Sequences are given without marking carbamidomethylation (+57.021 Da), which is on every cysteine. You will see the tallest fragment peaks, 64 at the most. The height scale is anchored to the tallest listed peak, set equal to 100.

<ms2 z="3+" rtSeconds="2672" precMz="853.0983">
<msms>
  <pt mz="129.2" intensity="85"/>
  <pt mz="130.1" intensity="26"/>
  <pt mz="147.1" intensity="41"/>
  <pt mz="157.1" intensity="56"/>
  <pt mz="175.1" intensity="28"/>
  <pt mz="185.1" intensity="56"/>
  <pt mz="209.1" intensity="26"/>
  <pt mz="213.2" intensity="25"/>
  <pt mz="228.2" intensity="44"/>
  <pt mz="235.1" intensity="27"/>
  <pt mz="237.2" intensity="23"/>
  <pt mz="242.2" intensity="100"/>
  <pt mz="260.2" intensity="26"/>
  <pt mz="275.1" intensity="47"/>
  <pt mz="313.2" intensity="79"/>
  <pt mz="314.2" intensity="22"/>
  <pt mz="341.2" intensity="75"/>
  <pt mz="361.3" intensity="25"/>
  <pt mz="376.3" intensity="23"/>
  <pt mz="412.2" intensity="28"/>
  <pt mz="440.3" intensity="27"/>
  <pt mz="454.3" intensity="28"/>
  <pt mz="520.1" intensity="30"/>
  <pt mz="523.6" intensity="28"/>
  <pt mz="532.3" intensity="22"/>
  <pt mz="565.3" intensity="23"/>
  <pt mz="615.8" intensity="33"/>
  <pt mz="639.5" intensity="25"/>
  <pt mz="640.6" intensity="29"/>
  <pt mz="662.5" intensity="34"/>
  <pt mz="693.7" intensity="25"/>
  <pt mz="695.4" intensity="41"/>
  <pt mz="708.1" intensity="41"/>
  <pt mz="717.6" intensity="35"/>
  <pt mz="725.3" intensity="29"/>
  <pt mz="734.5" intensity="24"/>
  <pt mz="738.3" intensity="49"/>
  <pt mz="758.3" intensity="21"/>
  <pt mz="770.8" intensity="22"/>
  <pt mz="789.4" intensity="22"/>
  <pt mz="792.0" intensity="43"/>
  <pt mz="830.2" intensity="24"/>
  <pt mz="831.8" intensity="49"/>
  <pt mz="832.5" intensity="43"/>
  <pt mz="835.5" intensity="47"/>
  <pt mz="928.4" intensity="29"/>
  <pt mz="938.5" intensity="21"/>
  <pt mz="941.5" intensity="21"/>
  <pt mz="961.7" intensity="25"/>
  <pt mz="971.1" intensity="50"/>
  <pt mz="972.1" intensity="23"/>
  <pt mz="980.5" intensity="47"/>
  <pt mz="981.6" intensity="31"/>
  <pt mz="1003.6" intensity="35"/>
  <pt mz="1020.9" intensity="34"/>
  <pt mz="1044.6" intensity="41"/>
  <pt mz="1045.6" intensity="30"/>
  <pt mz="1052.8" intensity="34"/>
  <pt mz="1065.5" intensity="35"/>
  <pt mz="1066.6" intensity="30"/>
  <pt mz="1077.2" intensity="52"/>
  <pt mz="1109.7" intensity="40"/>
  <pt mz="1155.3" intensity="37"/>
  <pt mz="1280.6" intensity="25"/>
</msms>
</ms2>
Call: LAGVLVTHHHPDHVGGSMM[Oxidation]GFTLK
Assignment confidence: low, 60%
Lower-ranked matches: LAGVLVTHHHPDHVGGSM[Oxidation]MGFTLK, low, 40%
Protein match: Glyoxalase II, GloB (MSMEI_1296, I7FXY9)
Position in protein: 73-96
Taxon: Mycolicibacterium smegmatis
Measured neutral mass: 2556.273 Da
Annotation (first sequence):
- y1-H2O, 129.2
- y1, 147.1
- a2, 157.1
- b2, 185.1
- b3, 242.2
- y2, 260.2
- b4, 341.2
- y3, 361.3
- b5, 454.3
- y5, 565.3
- b12++, 639.5
- y12++, 640.6
- b13++, 708.1
- y22+++, 792.0
- y10, 1044.6
- y10 isotope, 1045.6
- y19++, 1052.8
- b10, 1065.5
- b10 isotope, 1066.6
- y12, 1280.6

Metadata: Material from Mycolicibacterium smegmatis was analysed. The protease here was trypsin. Measurements were performed with Orbitrap Fusion as the instrument. Fragment masses are of low resolution, good to about 0.5 m/z.